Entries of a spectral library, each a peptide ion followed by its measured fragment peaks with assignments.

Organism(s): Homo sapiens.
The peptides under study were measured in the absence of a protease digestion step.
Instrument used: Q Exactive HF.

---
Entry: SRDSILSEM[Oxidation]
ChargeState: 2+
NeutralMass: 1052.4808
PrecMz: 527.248
mass_to_charge: [74.061, 75.027, 83.714, 84.045, 84.081, 86.097, 102.055, 110.072, 115.087, 120.081, 129.102, 130.767, 130.790, 130.801, 130.815, 132.102, 136.076, 147.041, 149.026, 166.053, 173.082, 195.077, 209.008, 213.087, 259.075, 277.085, 295.097, 382.127, 446.200, 523.206, 531.289, 559.283, 644.373, 672.367, 741.388, 759.397, 860.449, 888.437, 929.585, 1083.658]
i: [531, 1196, 3469, 1251, 7749, 5244, 2025, 2152, 548, 1138, 6343, 493, 1245, 1815, 1713, 794, 959, 1337, 497, 10000, 728, 469, 1098, 1661, 1122, 2312, 586, 723, 572, 560, 1041, 2482, 1913, 3735, 1083, 999, 914, 1017, 617, 604]
assignment: [null, null, null, "imm. E-H2O", null, "imm. L/I", "imm. E", null, null, null, null, null, null, null, null, null, null, null, null, "y1", null, null, null, null, null, "y2-H2O", "y2", "y3", "b4", null, "a5", "b5", "a6", "b6", "b7-H2O", "b7", "a8", "b8", null, null]
Match probability: 99%

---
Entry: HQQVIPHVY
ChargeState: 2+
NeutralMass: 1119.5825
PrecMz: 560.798
mass_to_charge: [207.115, 210.176, 235.118, 239.150, 240.134, 266.124, 281.150, 451.266, 515.261, 523.190, 543.149, 544.306, 544.516, 544.716, 544.915, 545.115, 547.920, 548.120, 548.321, 548.521, 557.515, 557.715, 557.917, 558.115, 606.336, 621.111, 636.860, 648.123, 648.617, 669.125, 703.387, 812.452, 840.449, 872.492, 939.515, 1120.589, 1295.721, 1327.728, 1328.232, 1806.980]
i: [1698, 1069, 2183, 1104, 842, 1654, 1154, 2119, 3176, 842, 845, 2203, 1068, 2140, 2079, 1290, 1984, 4131, 2130, 1862, 1680, 1115, 1042, 879, 4084, 1057, 947, 822, 1669, 895, 1228, 2024, 10000, 835, 3054, 7910, 1278, 1317, 3108, 1804]
assignment: [null, null, null, null, null, "b2", "y2", null, "y4", null, null, null, null, null, null, null, null, null, null, null, null, null, null, null, "b5", null, null, null, null, null, "b6", "a7", "b7", null, "b8", "parent", null, null, null, null]
Match probability: 99%